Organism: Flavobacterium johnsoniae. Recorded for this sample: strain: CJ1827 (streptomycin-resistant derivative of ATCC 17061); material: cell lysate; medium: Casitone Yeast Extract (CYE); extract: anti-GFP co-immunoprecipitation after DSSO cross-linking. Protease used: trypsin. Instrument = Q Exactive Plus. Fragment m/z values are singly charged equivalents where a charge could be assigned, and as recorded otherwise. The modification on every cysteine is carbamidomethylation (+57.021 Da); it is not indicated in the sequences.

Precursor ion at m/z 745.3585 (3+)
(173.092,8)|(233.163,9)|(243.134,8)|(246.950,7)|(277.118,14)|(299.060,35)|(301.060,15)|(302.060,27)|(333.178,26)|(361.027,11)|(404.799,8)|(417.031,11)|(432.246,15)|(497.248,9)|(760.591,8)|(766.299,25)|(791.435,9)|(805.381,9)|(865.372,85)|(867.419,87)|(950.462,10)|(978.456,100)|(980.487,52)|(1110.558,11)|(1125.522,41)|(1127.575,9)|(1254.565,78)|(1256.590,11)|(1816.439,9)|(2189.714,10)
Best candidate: SEYRDDVLFELGNTYVADK (90%)
PTMs: none | Error: -0.1 ppm | Explained intensity: 65% | Source protein: Tetratricopeptide repeat-containing protein (SAMN05444388_10615, A0A1M5PRA7) | Position in protein: 607-625 | Species: Flavobacterium johnsoniae | Neutral mass: 2233.054 Da | Residues the ladder does not order: S1-D6, G12-Y15, A17-K19
Ion assignments: 978.456 [b8], 867.419 [y8], 865.372 [b7], 1254.565 [b10], 1125.522 [b9], 333.178 [y3], 766.299 [b6], 432.246 [y4], 277.118 [internal FE], 950.462 [a8], 243.134 [internal EL]